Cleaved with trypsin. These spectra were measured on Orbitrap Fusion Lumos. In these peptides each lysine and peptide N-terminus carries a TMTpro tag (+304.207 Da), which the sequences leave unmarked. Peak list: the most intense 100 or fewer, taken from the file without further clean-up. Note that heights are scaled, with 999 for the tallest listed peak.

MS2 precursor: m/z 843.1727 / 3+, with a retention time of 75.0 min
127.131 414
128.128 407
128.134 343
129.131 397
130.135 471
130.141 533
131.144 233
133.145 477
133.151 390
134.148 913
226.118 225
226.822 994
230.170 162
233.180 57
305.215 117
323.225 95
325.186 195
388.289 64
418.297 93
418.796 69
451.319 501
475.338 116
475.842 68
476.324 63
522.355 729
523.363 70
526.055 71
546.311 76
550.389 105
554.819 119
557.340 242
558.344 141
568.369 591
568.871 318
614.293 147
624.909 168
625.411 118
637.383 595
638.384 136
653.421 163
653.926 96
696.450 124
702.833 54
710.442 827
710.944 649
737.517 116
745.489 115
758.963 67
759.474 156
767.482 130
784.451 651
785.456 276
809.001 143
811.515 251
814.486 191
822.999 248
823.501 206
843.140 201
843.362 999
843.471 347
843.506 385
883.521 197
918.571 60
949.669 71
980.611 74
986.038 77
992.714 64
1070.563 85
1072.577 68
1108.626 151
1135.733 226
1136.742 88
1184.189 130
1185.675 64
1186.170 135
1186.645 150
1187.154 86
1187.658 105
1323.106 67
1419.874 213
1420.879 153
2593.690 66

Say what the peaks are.
y_1 +K 451.319, y_2 +A 522.355, y_3 +N[Deamidated] 637.383, y_4 +F 784.451, y_5 +V 883.521, y_7 +PQ 1108.626, y_7++ 554.819, b_1 +K 737.517, b_3 +VL 949.669, b_3++ 475.338, b_5 +AD 1135.733, b_5++ 568.369, b_6++ +I 624.909, b_7++ +G 653.421, b_8 +N 1419.874, b_8++ 710.442, b_9++ +P 758.963, b_10++ +Q 822.999, y_7-NH3++ 546.311, b_10-NH3++ 814.486, int. PQ 226.118, int. PQV 325.186, whole tag 305.215, tag reporter 127.131, tag reporter 128.128, tag reporter 128.134, tag reporter 129.131, tag reporter 130.135, tag reporter 130.141, tag reporter 131.144, tag reporter 133.145, tag reporter 133.151, tag reporter 134.148, b_3++ isotope 475.842, y_2 isotope 523.363, b_5++ isotope 568.871, b_6++ isotope 625.411, y_3 isotope 638.384, b_7++ isotope 653.926, b_8++ isotope 710.944, y_4 isotope 785.456, b_10++ isotope 823.501, b_5 isotope 1136.742, b_8 isotope 1420.879

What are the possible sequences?
KVLADIGNPQVFN[Deamidated]AK
Assignment confidence: firm

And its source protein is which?
Lipoprotein (Bd3070, Q6MIS8), residues 45 to 59.

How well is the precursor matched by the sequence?
The m/z calculates to 843.1737, so the error is -1.1 ppm.